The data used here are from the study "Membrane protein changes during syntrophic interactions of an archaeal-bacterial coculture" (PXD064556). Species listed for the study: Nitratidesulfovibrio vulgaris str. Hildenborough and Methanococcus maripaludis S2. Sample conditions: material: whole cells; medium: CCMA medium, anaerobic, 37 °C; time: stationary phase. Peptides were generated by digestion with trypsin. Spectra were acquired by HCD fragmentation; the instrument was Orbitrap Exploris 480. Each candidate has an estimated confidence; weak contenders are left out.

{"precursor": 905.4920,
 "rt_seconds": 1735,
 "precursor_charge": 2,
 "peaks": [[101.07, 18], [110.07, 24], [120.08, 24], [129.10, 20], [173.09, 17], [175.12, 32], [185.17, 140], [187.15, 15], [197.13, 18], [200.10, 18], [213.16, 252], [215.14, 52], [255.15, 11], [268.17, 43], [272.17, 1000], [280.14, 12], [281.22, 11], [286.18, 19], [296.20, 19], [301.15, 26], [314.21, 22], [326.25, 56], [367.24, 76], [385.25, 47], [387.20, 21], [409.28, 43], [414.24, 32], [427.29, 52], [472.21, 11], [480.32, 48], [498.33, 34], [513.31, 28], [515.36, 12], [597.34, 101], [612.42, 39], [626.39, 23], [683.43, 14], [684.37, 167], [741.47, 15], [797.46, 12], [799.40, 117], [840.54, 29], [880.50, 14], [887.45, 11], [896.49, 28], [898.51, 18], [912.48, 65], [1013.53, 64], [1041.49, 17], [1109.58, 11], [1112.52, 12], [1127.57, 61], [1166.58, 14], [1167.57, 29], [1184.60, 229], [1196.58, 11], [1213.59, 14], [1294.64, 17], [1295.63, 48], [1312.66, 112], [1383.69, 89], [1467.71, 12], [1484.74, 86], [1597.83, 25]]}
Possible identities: {"IVITAQGNTLDSPLDPR": 0.99}
PTMs: none
Chemical formula: C78H132N22O27
Calculated mass: 1808.9632 Da
Precursor error: +3.4 ppm
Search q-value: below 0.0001
Source protein: MTH1175-like domain family protein (DVU_2108, Q72A89)
Species: Nitratidesulfovibrio vulgaris
Observed mass: 1808.969 Da
Assignments: 272.17 (y2), 213.16 (b2), 1184.60 (y11), 684.37 (y6), 185.17 (a2), 799.40 (y7), 1312.66 (y12), 597.34 (y5), 1383.69 (y13), 1484.74 (y14), 912.48 (y8), 1013.53 (y9), 1127.57 (y10), 326.25 (b3), 215.14 (internal IT), 427.29 (b4), 480.32 (b5-H2O), 1295.63 (y12-NH3), 385.25 (internal VITA), 409.28 (b4-H2O), 268.17 (internal ITA-H2O), 498.33 (b5), 175.12 (y1), 414.24 (internal ITAQ), 1167.57 (y11-NH3), 896.49 (precursor-H2O^2), 301.15 (internal TAQ), 1597.83 (y15), 626.39 (b6), 314.21 (internal VIT), 387.20 (y3), 296.20 (internal VIT-H2O), 286.18 (internal ITA), 197.13 (internal IT-H2O), 898.51 (b9), 200.10 (internal AQ), 101.07 (Imm-Q), 1294.64 (y12-H2O), 173.09 (internal TA), 187.15 (internal IT-CO), 880.50 (b9-H2O), 1166.58 (y11-H2O), 1467.71 (y14-NH3), 797.46 (b8), 1109.58 (b11-NH3), 255.15 (y2-NH3)